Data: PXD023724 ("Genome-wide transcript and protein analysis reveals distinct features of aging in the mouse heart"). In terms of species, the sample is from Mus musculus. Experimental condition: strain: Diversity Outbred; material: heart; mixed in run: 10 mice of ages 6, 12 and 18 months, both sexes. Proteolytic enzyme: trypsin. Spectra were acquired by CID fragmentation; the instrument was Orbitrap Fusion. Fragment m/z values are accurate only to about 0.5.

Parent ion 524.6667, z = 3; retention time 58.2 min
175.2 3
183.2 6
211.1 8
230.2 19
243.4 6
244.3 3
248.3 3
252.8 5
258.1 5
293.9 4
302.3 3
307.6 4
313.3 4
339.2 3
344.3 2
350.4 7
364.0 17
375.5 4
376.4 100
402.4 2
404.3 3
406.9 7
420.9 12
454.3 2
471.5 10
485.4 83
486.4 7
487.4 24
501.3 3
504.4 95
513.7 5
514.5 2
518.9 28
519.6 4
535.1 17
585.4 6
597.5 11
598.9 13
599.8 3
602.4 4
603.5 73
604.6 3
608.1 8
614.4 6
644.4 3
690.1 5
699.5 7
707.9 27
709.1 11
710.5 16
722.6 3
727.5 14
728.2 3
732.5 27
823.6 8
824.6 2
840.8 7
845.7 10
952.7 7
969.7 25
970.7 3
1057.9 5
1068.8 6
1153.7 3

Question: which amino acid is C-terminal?
It is lysine (K).

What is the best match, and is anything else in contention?
(+229.16)-DRLILINEK(+229.16) (0.99)

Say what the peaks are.
376.4 y1; 420.9 b5++; 487.4 y2-H2O; 501.3 b2; 518.9 precursor-H2O+++; 597.5 b3-NH3; 598.9 b8++; 602.4 y3-NH3; 710.5 b4-NH3; 727.5 b4; 732.5 y4; 840.8 b5; 845.7 y5

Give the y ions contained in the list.
y1, y4 and y5.

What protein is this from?
Protein KIBRA (Wwc1, Q5SXA9), residues 339 to 347.

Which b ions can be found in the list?
b2, b4, b5 and b8.

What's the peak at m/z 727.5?
The identity of the m/z 727.5 peak is b4: the first 4 residues (DRLI), charge 1+.